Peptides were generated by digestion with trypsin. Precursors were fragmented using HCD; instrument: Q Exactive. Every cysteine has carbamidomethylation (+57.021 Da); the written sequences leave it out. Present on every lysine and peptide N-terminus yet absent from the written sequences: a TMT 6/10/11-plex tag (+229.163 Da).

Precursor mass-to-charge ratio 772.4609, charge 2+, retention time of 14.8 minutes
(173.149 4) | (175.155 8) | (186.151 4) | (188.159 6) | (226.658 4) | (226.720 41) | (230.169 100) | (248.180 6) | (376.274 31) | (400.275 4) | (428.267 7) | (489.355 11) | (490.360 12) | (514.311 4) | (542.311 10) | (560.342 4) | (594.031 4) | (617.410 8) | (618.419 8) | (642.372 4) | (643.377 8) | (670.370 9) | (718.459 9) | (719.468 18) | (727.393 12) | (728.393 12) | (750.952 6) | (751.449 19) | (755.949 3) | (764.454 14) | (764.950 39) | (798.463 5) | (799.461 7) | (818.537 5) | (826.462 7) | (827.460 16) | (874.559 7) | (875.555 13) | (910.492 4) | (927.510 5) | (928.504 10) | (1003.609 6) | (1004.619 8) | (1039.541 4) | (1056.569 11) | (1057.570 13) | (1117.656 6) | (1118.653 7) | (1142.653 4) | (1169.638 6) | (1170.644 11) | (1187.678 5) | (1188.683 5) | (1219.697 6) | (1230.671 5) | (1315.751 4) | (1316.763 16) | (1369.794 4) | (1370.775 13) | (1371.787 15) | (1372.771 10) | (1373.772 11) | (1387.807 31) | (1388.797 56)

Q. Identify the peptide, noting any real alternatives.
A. PTNQGVTQLK
Match confidence: 0.99

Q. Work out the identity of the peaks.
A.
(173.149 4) [none] | (175.155 8) [none] | (186.151 4) [none] | (188.159 6) [none] | (226.658 4) [none] | (226.720 41) [none] | (230.169 100) [tag ion] | (248.180 6) [none] | (376.274 31) [y1] | (400.275 4) [a2] | (428.267 7) [b2] | (489.355 11) [y2] | (490.360 12) [none] | (514.311 4) [a3] | (542.311 10) [b3] | (560.342 4) [none] | (594.031 4) [none] | (617.410 8) [y3] | (618.419 8) [none] | (642.372 4) [a4] | (643.377 8) [none] | (670.370 9) [b4] | (718.459 9) [y4] | (719.468 18) [none] | (727.393 12) [b5] | (728.393 12) [none] | (750.952 6) [none] | (751.449 19) [none] | (755.949 3) [none] | (764.454 14) [none] | (764.950 39) [none] | (798.463 5) [a6] | (799.461 7) [none] | (818.537 5) [none] | (826.462 7) [b6] | (827.460 16) [none] | (874.559 7) [y6] | (875.555 13) [none] | (910.492 4) [b7-NH3] | (927.510 5) [b7] | (928.504 10) [none] | (1003.609 6) [none] | (1004.619 8) [none] | (1039.541 4) [none] | (1056.569 11) [none] | (1057.570 13) [none] | (1117.656 6) [none] | (1118.653 7) [none] | (1142.653 4) [none] | (1169.638 6) [none] | (1170.644 11) [none] | (1187.678 5) [none] | (1188.683 5) [none] | (1219.697 6) [none] | (1230.671 5) [none] | (1315.751 4) [none] | (1316.763 16) [none] | (1369.794 4) [none] | (1370.775 13) [none] | (1371.787 15) [none] | (1372.771 10) [none] | (1373.772 11) [none] | (1387.807 31) [none] | (1388.797 56) [none]

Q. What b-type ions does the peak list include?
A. b2, b3, b4, b5, b6 and b7.

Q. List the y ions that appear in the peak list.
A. y1, y2, y3, y4 and y6.